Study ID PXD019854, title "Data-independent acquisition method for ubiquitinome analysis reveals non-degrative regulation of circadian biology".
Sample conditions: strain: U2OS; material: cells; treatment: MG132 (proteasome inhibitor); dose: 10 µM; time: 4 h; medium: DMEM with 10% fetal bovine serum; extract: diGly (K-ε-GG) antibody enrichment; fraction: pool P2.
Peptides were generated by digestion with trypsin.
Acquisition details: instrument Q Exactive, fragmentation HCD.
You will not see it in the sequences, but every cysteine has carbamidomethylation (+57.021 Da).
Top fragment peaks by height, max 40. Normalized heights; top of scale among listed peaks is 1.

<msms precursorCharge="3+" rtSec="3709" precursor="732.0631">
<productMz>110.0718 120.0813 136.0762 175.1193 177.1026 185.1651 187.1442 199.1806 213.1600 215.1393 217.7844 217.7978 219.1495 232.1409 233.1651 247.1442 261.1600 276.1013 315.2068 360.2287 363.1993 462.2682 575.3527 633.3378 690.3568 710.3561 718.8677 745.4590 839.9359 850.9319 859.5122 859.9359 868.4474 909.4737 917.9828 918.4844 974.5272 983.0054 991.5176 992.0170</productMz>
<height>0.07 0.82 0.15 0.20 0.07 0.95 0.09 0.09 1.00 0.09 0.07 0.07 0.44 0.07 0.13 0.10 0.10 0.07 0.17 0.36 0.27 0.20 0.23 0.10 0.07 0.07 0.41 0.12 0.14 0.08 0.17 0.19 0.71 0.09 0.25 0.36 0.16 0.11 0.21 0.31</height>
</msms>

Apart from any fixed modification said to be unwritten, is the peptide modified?
Yes, namely a diglycine remnant of ubiquitin on K6.

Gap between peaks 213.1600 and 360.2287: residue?
Spacing 147.0687 -> phenylalanine (F), residue mass 147.0684.

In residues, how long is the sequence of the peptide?
20 residues.

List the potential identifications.
VLFVGK[GG]GNGPHDNGIIVSTR
Confidence in the match: firm, 99%

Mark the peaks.
175.1193: y1
363.1993: y3
462.2682: y4
575.3527: y5
745.4590: y7
974.5272: y9
633.3378: y12 2+
690.3568: y13 2+
718.8677: y14 2+
839.9359: y15 2+
868.4474: y16 2+
917.9828: y17 2+
991.5176: y18 2+
213.1600: b2
360.2287: b3
710.3561: y14-NH3 2+
859.9359: y16-NH3 2+
909.4737: y17-NH3 2+
983.0054: y18-NH3 2+
185.1651: a2
219.1495: internal FV-CO
233.1651: internal LF-CO
247.1442: internal FV
261.1600: internal LF
110.0718: immonium H
120.0813: immonium F
918.4844: y17 2+ isotope
992.0170: y18 2+ isotope

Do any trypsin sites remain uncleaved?
No missed cleavages.

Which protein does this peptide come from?
Plexin-B2 (PLXNB2, O15031), residues 167 to 186.